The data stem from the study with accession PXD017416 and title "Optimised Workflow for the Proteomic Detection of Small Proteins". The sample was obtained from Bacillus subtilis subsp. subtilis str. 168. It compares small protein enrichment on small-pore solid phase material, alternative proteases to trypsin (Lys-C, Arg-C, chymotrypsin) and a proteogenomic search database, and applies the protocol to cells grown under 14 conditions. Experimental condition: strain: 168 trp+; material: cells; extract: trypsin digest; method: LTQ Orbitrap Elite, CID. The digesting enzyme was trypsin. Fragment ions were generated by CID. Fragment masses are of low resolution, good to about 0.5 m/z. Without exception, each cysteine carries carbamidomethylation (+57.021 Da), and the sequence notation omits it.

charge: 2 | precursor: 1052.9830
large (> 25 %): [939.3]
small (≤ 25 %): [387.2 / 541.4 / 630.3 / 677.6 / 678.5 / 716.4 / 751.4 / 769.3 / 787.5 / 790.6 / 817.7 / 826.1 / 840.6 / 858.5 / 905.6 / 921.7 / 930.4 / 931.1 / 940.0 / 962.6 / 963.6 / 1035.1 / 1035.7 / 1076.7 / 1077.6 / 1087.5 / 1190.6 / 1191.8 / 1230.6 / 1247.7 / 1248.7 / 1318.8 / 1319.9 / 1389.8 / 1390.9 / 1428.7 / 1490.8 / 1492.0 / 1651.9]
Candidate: EVPECTAAGNNGDICGTVLK, 99%
Modifications: only the fixed ones | Elemental formula: C85H141N25O33S2 | Theoretical neutral mass: 2103.9565 Da | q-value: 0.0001 | From protein: NAD-dependent protein deacetylase (cobB, O07595) | Residues: 142-161 | Measured neutral mass: 2103.951 Da
Annotation: y6 677.6, y6 iso1 678.5, b6 716.4, b7 787.5, y7 790.6, y16^2+ 826.1, b8 858.5, y8 905.6, y18^2+ 939.3, y9 962.6, y9 iso1 963.6, y10 1076.7, y10 iso1 1077.6, y11 1190.6, y11 iso1 1191.8, y12 1247.7, y12 iso1 1248.7, y13 1318.8, y13 iso1 1319.9, y14 1389.8, y14 iso1 1390.9, b14 1428.7, y15 1490.8, y15 iso1 1492.0